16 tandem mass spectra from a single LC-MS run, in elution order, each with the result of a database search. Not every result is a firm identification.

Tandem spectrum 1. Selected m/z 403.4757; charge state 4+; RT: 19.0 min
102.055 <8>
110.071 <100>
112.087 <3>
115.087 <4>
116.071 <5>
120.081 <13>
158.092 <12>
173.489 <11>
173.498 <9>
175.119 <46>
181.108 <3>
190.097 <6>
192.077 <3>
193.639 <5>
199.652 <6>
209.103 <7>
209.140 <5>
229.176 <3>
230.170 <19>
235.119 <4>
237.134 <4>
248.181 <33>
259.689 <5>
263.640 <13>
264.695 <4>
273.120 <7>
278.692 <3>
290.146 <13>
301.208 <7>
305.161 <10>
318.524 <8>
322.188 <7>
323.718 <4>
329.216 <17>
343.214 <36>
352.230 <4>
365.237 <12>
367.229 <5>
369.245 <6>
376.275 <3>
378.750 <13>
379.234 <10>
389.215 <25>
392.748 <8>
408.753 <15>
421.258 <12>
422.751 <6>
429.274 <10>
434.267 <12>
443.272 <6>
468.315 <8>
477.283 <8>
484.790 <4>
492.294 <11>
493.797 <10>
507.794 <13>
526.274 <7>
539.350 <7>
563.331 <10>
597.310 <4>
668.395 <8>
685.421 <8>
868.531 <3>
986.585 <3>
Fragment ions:
175.119: y1
290.146: y2
389.215: y3
526.274: y4
263.640: y4(2+)
597.310: y5
193.639: b1(2+)
278.692: b3(2+)
685.421: b4
343.214: b4(2+)
392.748: b5(2+)
443.272: b6(2+)
507.794: b7(2+)
158.092: y1-NH3
273.120: y2-NH3
468.315: b2-NH3
539.350: b3-NH3
668.395: b4-NH3
434.267: b6-H2O(2+)
181.108: int. AH-CO
209.103: int. AH
209.140: int. HV-CO
237.134: int. HV
102.055: imm. E
110.071: imm. H
112.087: imm. R-NH3
230.170: whole tag
Candidate sequences:
  [TMT6plex]-RVAEVTEAHVDR - confident, 99%

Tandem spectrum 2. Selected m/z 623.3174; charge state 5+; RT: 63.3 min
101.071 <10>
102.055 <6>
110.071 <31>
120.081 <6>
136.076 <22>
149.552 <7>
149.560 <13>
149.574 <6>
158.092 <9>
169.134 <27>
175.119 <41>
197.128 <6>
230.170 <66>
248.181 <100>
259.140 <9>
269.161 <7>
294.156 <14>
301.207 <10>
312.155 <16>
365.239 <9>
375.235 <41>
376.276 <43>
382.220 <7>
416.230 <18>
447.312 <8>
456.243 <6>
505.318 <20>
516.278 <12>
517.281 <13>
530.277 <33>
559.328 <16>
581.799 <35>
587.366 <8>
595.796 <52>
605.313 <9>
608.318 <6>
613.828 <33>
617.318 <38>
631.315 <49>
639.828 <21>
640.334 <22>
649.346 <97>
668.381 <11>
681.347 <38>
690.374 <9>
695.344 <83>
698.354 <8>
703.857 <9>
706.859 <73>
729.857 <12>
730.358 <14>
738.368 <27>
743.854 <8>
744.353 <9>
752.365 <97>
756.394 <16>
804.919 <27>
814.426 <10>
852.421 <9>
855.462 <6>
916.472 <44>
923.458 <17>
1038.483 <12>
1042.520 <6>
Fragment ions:
175.119: y1
375.235: y3
690.374: y6
916.472: y8
613.828: y11(2+)
649.346: y12(2+)
706.859: y13(2+)
756.394: y14(2+)
804.919: y15(2+)
301.207: b1
517.281: b3
416.230: b6(2+)
530.277: b8(2+)
595.796: b9(2+)
631.315: b10(2+)
695.344: b11(2+)
752.365: b12(2+)
158.092: y1-NH3
259.140: y2-NH3
605.313: y11-NH3(2+)
814.426: b6-NH3
456.243: b7-NH3(2+)
1042.520: b8-NH3
743.854: b12-NH3(2+)
169.134: int. PV-CO
197.128: int. PV
312.155: int. PVD
382.220: int. APGR
101.071: imm. Q
102.055: imm. E
230.170: whole tag
744.353: b12-NH3(2+) isotope
Candidate sequences:
  [TMT6plex]-ASEASRPMMAQNPVDAPGRPEVTDVTR isolated at M+1 - confident, 99%

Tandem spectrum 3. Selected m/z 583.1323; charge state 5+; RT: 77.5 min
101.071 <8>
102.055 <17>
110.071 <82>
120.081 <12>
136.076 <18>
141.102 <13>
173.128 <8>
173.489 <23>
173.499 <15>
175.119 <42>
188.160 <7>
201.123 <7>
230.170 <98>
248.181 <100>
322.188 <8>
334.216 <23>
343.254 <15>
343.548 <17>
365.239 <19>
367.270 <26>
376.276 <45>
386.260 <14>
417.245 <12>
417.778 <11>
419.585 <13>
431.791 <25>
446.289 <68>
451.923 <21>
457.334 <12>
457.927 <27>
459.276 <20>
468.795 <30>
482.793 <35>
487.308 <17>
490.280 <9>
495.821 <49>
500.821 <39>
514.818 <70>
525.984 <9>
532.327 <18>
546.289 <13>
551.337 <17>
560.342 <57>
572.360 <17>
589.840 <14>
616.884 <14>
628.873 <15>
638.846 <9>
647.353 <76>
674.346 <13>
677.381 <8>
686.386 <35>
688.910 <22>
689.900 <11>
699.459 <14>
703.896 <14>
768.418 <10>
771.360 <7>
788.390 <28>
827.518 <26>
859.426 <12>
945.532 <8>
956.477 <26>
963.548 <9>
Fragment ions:
376.276: y1
367.270: y2(2+)
431.791: y3(2+)
495.821: y4(2+)
560.342: y5(2+)
616.884: y6(2+)
688.910: y8(2+)
457.334: b2
699.459: b4
827.518: b5
482.793: b6(2+)
532.327: b7(2+)
589.840: b8(2+)
647.353: b9(2+)
703.896: b10(2+)
768.418: b11(2+)
487.308: y4-NH3(2+)
551.337: y5-H2O(2+)
638.846: b9-NH3(2+)
101.071: imm. Q
102.055: imm. E
110.071: imm. H
230.170: whole tag
Candidate sequences:
  VK[TMT6plex]LEQHVDDLEGSLEQEK[TMT6plex]K[TMT6plex] - confident, 99%

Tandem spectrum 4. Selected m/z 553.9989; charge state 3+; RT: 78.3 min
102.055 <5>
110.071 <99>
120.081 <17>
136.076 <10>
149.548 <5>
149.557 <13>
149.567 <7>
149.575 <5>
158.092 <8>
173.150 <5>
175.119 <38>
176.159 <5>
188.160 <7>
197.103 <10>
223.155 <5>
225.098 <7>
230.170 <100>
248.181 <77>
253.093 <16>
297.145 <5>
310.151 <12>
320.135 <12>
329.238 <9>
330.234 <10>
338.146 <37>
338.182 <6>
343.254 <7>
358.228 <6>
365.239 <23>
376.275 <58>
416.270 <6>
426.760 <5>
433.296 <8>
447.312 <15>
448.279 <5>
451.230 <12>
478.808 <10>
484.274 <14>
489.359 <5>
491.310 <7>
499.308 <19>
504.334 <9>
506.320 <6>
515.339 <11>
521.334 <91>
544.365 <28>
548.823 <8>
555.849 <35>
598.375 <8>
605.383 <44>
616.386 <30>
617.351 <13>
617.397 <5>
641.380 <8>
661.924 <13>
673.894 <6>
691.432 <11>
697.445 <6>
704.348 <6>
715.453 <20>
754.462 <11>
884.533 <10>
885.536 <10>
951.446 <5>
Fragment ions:
376.275: y1
447.312: y2
544.365: y3
691.432: y4
329.238: b1
416.270: b2
515.339: b3
616.386: b4
715.453: b5
426.760: b6(2+)
484.274: b7(2+)
598.375: b4-H2O
697.445: b5-H2O
338.182: int. TVH
110.071: imm. H
120.081: imm. F
230.170: whole tag
Candidate sequences:
  [TMT6plex]-VSVTVHDFPAK[TMT6plex] isolated at M+2 - fairly confident, 90%

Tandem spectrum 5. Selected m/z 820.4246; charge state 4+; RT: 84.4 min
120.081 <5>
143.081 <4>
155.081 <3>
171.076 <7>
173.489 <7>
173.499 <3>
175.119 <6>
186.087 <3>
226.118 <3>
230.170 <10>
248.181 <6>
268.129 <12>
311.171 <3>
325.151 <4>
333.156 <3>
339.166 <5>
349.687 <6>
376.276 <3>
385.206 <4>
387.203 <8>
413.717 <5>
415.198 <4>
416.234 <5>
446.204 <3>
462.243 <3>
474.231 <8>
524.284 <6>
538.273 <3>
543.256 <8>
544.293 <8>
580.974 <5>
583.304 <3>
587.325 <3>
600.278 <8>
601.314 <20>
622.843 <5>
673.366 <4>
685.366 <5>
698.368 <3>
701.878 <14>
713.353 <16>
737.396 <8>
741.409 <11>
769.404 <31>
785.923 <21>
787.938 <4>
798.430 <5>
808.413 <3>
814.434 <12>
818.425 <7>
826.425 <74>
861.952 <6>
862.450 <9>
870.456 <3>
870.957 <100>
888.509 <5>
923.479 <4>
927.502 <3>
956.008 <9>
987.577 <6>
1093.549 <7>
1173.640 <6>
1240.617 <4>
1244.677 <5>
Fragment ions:
175.119: y1
474.231: y4
888.509: y6
987.577: y7
1173.640: y9
587.325: y9(2+)
1244.677: y10
622.843: y10(2+)
673.366: y11(2+)
701.878: y12(2+)
737.396: y13(2+)
785.923: y14(2+)
524.284: y14(3+)
814.434: y15(2+)
870.957: y16(2+)
580.974: y16(3+)
927.502: y17(2+)
956.008: y18(2+)
818.425: y23(3+)
416.234: b2
544.293: b3
601.314: b4
698.368: b5
769.404: b6
826.425: b7
923.479: b8
1093.549: b10
1240.617: b11
861.952: y16-H2O(2+)
862.450: y16-NH3(2+)
583.304: b4-H2O
808.413: b7-H2O
741.409: a6
798.430: a7
143.081: int. P[Oxidation]G-CO
155.081: int. GP
171.076: int. P[Oxidation]G
186.087: int. QG
226.118: int. GPA
268.129: int. GPP[Oxidation]
325.151: int. GPP[Oxidation]G
333.156: int. GFQ
339.166: int. AGPP[Oxidation]
415.198: int. PP[Oxidation]GF
446.204: int. P[Oxidation]GFQ
543.256: int. PP[Oxidation]GFQ
600.278: int. PP[Oxidation]GFQG
120.081: imm. F
230.170: whole tag
Candidate sequences:
  [TMT6plex]-GEQGPAGPP[Oxidation]GFQGLP[Oxidation]GPAGTAGEVGK[TMT6plex]P[Oxidation]GER - leaning, 75%
  something else - doubtful, 25%

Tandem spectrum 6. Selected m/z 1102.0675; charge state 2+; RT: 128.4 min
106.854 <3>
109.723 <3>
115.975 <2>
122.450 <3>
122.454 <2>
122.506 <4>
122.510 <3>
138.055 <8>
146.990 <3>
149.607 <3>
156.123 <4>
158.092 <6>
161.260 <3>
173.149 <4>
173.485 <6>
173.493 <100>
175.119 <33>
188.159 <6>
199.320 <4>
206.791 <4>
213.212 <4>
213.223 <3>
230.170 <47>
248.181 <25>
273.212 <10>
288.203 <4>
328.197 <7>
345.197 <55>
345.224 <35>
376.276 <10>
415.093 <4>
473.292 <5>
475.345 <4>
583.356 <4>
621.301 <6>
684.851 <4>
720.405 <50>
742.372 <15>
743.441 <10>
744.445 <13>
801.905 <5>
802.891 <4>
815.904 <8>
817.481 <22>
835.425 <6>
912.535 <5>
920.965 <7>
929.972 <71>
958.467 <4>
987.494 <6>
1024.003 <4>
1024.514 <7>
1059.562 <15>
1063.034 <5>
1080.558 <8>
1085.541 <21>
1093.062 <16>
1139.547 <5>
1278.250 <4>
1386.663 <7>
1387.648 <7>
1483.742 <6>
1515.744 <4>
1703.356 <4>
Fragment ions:
175.119: y1
288.203: y2
345.224: y3
720.405: y6
835.425: y7
1386.663: y12
345.197: b1
817.481: b3
684.851: b8(2+)
1483.742: b9
742.372: b9(2+)
815.904: b10(2+)
929.972: b12(2+)
958.467: b13(2+)
158.092: y1-NH3
328.197: y3-NH3
1059.562: b6-NH3
920.965: b12-H2O(2+)
1093.062: p-H2O(2+)
473.292: int. K[TMT6plex]D
230.170: whole tag
Candidate sequences:
  [TMT6plex]-N[Deamidated]K[TMT6plex]DTGTYEDFVEGLR - confident, 99%

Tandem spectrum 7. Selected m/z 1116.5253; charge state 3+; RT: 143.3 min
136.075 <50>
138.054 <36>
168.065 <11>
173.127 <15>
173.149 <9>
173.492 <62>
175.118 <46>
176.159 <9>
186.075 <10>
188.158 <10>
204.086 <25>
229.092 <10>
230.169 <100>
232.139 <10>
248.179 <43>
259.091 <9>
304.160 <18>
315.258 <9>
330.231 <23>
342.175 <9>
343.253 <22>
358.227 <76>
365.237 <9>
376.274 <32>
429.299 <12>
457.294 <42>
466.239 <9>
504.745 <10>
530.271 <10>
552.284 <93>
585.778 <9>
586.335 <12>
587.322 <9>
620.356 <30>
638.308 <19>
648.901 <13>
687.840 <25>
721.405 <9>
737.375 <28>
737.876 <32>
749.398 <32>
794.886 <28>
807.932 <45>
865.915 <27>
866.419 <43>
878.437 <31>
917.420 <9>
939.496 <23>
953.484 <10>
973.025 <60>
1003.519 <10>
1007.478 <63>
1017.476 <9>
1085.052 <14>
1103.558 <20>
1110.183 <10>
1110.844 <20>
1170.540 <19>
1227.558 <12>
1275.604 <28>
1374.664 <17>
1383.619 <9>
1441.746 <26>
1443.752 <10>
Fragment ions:
175.118: y1
1007.478: y9
1170.540: y10
585.778: y10(2+)
1227.558: y11
504.745: b7-H2O(2+)
1275.604: b20-H2O(2+)
1110.183: p-H2O(3+)
136.075: imm. Y
230.169: whole tag
Candidate sequences:
  [TMT6plex]-NGLMDHEDFRAC[Carbamidomethyl]LISMGYDLGEAEFAR isolated at M+1 - tentative, 45%
  something else - tentative, 55%

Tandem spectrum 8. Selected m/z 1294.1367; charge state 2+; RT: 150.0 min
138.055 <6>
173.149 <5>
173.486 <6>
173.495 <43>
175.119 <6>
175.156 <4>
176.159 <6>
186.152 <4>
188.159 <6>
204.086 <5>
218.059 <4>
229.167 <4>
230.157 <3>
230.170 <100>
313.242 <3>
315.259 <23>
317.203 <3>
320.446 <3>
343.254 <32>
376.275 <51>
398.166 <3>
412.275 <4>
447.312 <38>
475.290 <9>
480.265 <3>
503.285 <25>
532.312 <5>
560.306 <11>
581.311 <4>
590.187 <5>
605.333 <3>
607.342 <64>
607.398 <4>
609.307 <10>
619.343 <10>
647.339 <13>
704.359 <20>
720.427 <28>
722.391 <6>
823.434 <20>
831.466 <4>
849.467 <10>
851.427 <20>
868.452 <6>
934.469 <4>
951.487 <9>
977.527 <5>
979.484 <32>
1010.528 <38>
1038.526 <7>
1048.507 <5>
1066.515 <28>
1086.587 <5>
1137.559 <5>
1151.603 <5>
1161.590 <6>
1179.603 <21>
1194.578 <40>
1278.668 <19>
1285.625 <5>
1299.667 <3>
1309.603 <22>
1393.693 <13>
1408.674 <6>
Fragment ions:
376.275: y1
447.312: y2
607.342: y3
720.427: y4
849.467: y5
977.527: y6
1137.559: y7
1194.578: y8
1309.603: y9
1408.674: y10
343.254: b1
503.285: b2
560.306: b3
647.339: b4
704.359: b5
851.427: b6
979.484: b7
1066.515: b8
1179.603: b9
1278.668: b10
1393.693: b11
831.466: y5-H2O
1048.507: b8-H2O
1161.590: b9-H2O
315.259: a1
475.290: a2
532.312: a3
619.343: a4
823.434: a6
951.487: a7
1038.526: a8
1151.603: a9
1285.625: p-NH3(2+)
218.059: int. C[Carbamidomethyl]G
230.170: whole tag
Candidate sequences:
  [TMT6plex]-LC[Carbamidomethyl]GSGFQSIVN[Deamidated]GC[Carbamidomethyl]QEIC[Carbamidomethyl]AK[TMT6plex] - fairly confident, 90%

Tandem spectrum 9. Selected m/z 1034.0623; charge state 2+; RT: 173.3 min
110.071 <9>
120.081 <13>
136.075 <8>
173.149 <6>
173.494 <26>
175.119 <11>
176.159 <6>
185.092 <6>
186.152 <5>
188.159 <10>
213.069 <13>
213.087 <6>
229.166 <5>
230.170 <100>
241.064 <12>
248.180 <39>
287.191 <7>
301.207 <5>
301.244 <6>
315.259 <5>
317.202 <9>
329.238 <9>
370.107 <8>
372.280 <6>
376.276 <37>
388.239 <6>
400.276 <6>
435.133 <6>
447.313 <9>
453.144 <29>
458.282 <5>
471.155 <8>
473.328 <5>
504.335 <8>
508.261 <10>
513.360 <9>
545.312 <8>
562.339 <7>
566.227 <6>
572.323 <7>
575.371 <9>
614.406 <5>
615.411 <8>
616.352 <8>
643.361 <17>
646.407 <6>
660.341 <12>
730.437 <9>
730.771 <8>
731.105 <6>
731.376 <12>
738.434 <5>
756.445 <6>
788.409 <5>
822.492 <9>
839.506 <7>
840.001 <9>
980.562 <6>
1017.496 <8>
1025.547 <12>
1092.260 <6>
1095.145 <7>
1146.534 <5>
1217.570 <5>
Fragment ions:
376.276: y1
562.339: y3
822.492: y5
329.238: b1
458.282: b2
572.323: b3
643.361: b4
756.445: b5
545.312: y3-NH3
738.434: b5-H2O
301.244: a1
120.081: imm. F
230.170: whole tag
Candidate sequences:
  [TMT6plex]-VENAISTANDFLGEK[TMT6plex] isolated at M+1 - confident, 99%

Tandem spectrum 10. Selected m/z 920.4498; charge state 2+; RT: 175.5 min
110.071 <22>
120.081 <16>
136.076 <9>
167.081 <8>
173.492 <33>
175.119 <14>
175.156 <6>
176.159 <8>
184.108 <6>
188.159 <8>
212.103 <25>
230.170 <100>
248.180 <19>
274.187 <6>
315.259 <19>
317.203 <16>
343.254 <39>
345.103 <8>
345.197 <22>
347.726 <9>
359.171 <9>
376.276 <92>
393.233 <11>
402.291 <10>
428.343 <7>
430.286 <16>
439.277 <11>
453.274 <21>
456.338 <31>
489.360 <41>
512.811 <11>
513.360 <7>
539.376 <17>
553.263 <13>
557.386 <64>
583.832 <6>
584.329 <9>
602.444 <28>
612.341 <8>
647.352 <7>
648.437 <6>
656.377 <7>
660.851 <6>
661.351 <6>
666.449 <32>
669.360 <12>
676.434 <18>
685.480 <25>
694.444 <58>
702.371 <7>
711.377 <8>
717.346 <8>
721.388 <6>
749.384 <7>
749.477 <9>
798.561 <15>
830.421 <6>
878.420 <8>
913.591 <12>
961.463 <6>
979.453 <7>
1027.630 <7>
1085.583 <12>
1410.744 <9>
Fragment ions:
175.119: y1
878.420: y7
393.233: b1
553.263: b2
749.384: b4
961.463: b6
721.388: a4
136.076: imm. Y
230.170: whole tag
Candidate sequences:
  [TMT6plex]-YC[Carbamidomethyl]PVPDMLC[Carbamidomethyl]ELGR isolated at M+1 - tentative, 50%
  something else - tentative, 50%

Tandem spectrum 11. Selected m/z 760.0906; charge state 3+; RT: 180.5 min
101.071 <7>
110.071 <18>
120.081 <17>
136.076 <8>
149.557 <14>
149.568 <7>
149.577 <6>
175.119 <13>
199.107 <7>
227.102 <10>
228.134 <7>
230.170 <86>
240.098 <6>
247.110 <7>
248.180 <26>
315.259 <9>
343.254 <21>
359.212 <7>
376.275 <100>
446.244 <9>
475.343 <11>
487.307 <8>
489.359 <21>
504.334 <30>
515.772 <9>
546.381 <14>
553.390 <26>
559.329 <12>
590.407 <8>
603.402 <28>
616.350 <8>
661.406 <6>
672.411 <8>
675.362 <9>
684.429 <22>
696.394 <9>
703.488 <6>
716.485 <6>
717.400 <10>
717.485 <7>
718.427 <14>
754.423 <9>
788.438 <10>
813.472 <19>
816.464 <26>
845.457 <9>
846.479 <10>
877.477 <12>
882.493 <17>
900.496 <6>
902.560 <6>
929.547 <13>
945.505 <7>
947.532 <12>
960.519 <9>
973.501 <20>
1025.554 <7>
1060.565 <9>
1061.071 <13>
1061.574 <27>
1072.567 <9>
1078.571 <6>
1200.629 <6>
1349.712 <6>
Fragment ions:
376.275: y1
489.359: y2
603.402: y3
716.485: y4
1349.712: y9
675.362: y9(2+)
359.212: b1
446.244: b2
559.329: b3
672.411: b4
816.464: b6
929.547: b7
754.423: p-NH3(3+)
101.071: imm. Q
230.170: whole tag
Candidate sequences:
  [TMT6plex]-ESLLSGIPEEQQLNLK[TMT6plex] with a sodium ion in place of a proton (+21.982 Da); the site is not settled - fairly confident, 90%

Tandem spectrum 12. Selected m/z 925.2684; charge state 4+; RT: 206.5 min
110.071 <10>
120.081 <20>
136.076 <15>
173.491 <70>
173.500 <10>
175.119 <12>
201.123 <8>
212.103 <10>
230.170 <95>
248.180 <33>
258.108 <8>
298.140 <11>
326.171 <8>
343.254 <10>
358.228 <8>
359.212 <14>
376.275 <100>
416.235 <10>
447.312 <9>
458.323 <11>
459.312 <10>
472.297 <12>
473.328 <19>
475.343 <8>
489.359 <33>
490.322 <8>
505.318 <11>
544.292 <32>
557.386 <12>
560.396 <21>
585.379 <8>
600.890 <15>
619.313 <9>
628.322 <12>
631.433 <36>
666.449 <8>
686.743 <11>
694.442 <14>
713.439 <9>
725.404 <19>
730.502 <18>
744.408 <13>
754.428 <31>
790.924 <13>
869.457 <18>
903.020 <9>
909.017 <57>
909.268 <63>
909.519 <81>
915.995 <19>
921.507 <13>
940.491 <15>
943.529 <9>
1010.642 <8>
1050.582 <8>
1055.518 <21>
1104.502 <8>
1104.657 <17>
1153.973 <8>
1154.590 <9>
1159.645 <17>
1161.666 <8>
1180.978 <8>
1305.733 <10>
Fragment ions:
376.275: y1
490.322: y4(2+)
359.212: b1
472.297: b2
585.379: b3
713.439: b4
943.529: b6
1159.645: b17(2+)
459.312: y2-CH4SO
458.323: y4-CH4SO(2+)
557.386: a3
909.017: p-CH4SO(4+)
120.081: imm. F
230.170: whole tag
909.268: p-CH4SO(4+) isotope
909.519: p-CH4SO(4+) 2nd isotope
Candidate sequences:
  [TMT6plex]-ELLQTELSGFLDAQK[TMT6plex]DADAVDK[TMT6plex]VM[Oxidation]K[TMT6plex] isolated at M+1 - fairly confident, 90%

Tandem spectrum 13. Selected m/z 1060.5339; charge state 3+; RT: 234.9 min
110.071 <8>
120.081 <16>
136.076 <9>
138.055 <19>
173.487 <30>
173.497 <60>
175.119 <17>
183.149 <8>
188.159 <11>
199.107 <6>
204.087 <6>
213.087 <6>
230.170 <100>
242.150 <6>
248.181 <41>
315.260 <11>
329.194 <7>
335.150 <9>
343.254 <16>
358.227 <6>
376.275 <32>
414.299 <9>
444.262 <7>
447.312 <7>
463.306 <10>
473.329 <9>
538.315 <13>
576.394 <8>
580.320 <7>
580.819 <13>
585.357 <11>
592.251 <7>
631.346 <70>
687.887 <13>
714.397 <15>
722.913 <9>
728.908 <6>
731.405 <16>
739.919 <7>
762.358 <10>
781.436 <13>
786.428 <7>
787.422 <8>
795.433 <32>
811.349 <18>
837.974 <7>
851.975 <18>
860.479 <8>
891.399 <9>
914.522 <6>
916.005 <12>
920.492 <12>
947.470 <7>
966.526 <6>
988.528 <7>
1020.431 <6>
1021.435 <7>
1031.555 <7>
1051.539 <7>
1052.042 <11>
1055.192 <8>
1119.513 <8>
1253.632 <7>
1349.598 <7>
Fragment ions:
175.119: y1
335.150: y2
592.251: y4
762.358: y6
891.399: y7
1020.431: y8
1119.513: y9
1349.598: y11
538.315: b4(2+)
631.346: b6(2+)
687.887: b7(2+)
731.405: b8(2+)
795.433: b9(2+)
851.975: b10(2+)
916.005: b11(2+)
966.526: b12(2+)
786.428: b9-H2O(2+)
230.170: whole tag
1021.435: y8 isotope
Candidate sequences:
  [TMT6plex]-K[Succinyl]K[TMT6plex]MEADLSQLQTEVEEAVQEC[Carbamidomethyl]R - leaning, 65%
  something else - doubtful, 35%

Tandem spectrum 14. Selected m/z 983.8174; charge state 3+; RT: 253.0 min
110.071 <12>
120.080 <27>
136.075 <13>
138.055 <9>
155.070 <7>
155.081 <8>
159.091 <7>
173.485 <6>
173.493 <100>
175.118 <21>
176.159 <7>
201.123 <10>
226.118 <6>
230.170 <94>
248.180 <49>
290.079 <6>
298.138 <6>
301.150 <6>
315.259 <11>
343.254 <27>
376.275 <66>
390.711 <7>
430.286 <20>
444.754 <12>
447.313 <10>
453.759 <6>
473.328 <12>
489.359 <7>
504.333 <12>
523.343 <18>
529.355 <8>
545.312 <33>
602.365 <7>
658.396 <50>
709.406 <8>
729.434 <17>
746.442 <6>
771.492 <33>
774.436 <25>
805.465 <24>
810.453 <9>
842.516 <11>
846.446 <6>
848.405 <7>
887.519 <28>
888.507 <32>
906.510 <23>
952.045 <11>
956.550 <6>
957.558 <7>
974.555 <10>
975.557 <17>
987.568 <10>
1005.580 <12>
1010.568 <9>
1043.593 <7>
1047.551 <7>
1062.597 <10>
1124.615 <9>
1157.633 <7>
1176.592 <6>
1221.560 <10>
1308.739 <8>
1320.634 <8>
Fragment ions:
175.118: y1
430.286: b2
545.312: b3
658.396: b4
805.465: b5
906.510: b6
1005.580: b7
1062.597: b8
848.405: y6-CH4SO
1221.560: y10-CH4SO
1320.634: y11-CH4SO
888.507: b6-H2O
987.568: b7-H2O
120.080: imm. F
159.091: imm. W
230.170: whole tag
Candidate sequences:
  [TMT6plex]-SLDIFTVGSSGDGVVTNSAWEM[Oxidation]FQR isolated at M+1 - fairly confident, 85%
  something else - doubtful, 15%

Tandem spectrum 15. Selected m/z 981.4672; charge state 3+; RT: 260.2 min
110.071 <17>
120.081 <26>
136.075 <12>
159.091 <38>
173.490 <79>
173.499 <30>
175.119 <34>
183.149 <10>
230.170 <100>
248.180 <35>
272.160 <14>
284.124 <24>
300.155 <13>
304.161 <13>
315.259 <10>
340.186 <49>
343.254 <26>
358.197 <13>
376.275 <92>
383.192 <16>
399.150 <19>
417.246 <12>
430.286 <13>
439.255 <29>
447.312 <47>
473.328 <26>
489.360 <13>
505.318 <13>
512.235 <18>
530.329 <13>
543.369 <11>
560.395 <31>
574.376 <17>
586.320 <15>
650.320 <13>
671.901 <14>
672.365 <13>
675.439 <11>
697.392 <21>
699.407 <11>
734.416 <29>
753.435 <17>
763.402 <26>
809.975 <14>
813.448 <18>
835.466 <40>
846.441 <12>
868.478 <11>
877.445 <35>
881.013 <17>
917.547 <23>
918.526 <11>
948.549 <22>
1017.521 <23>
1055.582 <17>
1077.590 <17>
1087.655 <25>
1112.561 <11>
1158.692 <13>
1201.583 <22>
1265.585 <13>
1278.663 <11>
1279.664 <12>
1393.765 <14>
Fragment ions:
175.119: y1
304.161: y2
417.246: y3
530.329: y4
734.416: y6
835.466: y7
948.549: y8
1077.590: y9
1278.663: y12
650.320: b3
763.402: b4
877.445: b5
1265.585: b8
586.320: b3-CH4SO
699.407: b4-CH4SO
813.448: b5-CH4SO
1201.583: b8-CH4SO
272.160: int. ITG
284.124: int. DPA
399.150: int. DPAD
120.081: imm. F
159.091: imm. W
230.170: whole tag
1279.664: y12 isotope
Candidate sequences:
  [TMT6plex]-M[Oxidation]C[Carbamidomethyl]LLNWSDPADDGGSEITGFIIER isolated at M+1 - confident, 99%

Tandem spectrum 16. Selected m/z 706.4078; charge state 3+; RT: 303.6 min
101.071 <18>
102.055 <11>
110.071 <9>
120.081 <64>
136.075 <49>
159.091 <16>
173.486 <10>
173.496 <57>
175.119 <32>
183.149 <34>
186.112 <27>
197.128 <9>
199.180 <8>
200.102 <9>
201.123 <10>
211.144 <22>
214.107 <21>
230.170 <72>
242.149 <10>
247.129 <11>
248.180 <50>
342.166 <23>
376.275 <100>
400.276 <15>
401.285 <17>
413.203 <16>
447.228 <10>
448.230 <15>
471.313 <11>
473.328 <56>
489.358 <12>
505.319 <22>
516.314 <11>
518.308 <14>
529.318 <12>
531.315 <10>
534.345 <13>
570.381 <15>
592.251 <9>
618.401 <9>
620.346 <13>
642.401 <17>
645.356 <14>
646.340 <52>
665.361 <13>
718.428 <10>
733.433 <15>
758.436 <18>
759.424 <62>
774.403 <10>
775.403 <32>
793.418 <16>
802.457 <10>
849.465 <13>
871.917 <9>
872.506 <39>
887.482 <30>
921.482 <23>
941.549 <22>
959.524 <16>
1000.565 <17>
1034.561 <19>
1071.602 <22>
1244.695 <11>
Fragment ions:
175.119: y1
665.361: y5
793.418: y6
921.482: y7
1034.561: y8
1244.695: y10
646.340: b3
759.424: b4
872.506: b5
775.403: y6-H2O
101.071: imm. Q
102.055: imm. E
136.075: imm. Y
159.091: imm. W
230.170: whole tag
Candidate sequences:
  [TMT6plex]-WTELLPLLQQYEVVR isolated at M+1 - confident, 99%

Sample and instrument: The sample material stems from Sus scrofa domesticus. Myocardial proteins were digested with trypsin on 30K filters and labelled with TMT10plex. Peptides were separated on a 50 cm C18 nano-column with a 300 min gradient and analysed on an Orbitrap Fusion by DDA with HCD fragmentation. Conditions of this sample: strain: Large White; material: myocardial tissue. Proteolysis was carried out with trypsin. Data were collected with HCD fragmentation on Orbitrap Fusion.